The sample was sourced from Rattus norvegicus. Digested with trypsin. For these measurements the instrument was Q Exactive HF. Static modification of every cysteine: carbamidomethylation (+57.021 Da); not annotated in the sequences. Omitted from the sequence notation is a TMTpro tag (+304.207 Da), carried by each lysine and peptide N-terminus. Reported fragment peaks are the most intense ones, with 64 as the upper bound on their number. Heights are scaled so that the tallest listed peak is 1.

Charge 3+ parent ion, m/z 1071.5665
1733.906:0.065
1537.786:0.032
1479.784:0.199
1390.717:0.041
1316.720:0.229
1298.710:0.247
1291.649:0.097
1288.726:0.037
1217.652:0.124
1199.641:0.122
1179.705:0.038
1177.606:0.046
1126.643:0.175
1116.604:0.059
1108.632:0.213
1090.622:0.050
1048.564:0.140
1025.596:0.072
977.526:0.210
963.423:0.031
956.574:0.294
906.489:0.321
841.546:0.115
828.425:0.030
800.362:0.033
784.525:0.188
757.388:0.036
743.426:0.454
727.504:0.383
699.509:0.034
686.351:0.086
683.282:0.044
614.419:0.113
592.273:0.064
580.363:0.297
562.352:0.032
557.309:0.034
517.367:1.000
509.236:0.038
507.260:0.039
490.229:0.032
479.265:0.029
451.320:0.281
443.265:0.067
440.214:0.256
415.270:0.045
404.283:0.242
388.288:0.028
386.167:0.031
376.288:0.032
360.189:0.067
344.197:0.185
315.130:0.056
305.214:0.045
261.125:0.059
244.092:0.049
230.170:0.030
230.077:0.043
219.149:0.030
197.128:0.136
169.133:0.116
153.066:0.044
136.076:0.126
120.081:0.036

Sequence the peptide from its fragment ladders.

Precursor m/z 1071.5665 at 3+ works out to 3211.678 Da neutral mass.

The y ions, taken from the C-terminus, build up from water plus a proton (19.018):
y1 451.320: +432.302 = K(+304.21)
y2 580.363: +129.043 = E
y3 743.426: +163.063 = Y
y4 906.489: +163.063 = Y
y5 977.526: +71.037 = A
y6 1048.564: +71.038 = A
y7 1177.606: +129.042 = E
y8 1291.649: +114.043 = N
y9 1390.717: +99.068 = V
y10 1537.786: +147.069 = F
y12 1733.906: +196.120 = possibly P + V
Last y -> MH+ (whole peptide): 1478.78 = an unresolved gap

The b-ion series, read from the N-terminus, with a start of 1.007 (one proton):
b1 404.283: +403.276 = V with the terminal +304.21
b2 517.367: +113.084 = L/I
b3 614.419: +97.052 = P
b4 727.504: +113.085 = L/I
b5 784.525: +57.021 = G
b6 841.546: +57.021 = G
b7 956.574: +115.028 = D
b8 1116.604: +160.030 = C(+57.02)
b9 1217.652: +101.048 = T
b10 1316.720: +99.068 = V
b11 1479.784: +163.064 = Y

The steps fix VLPLGGDCTVY{196.120}FVNEAAYYEK, where a mass stands for residues that they leave open. Leu and Ile weigh the same, so both are written L.

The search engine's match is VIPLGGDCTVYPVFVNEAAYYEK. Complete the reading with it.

The gap of 196.120 is PV, calculated 196.121.
Whole peptide: calculated 3211.676 Da, measured 3211.678.

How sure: 0.99
Labelled peaks: 120.08: Imm-F, 136.08: Imm-Y, 169.13: internal PV-CO, 197.13: internal PV, 230.08: internal GGD, 244.09: internal NE, 261.13: internal YP, 305.21: intact tag, 315.13: internal NEA, 344.20: internal PVF, 376.29: a1, 386.17: internal NEAA, 404.28: b1, 440.21: internal PLGGD, 443.27: internal PVFV, 451.32: y1, 490.23: internal FVNE, 507.26: internal YPVF, 517.37: b2, 557.31: internal PVFVN, 562.35: y2-H2O, 580.36: y2, 614.42: b3, 686.35: internal PVFVNE, 699.51: a4, 727.50: b4, 743.43: y3, 784.53: b5, 841.55: b6, 906.49: y4, 956.57: b7, 977.53: y5, 1048.56: y6, 1116.60: b8, 1177.61: y7, 1199.64: b9-H2O, 1217.65: b9, 1288.73: a10, 1291.65: y8, 1298.71: b10-H2O, 1316.72: b10, 1390.72: y9, 1479.78: b11, 1537.79: y10, 1733.91: y12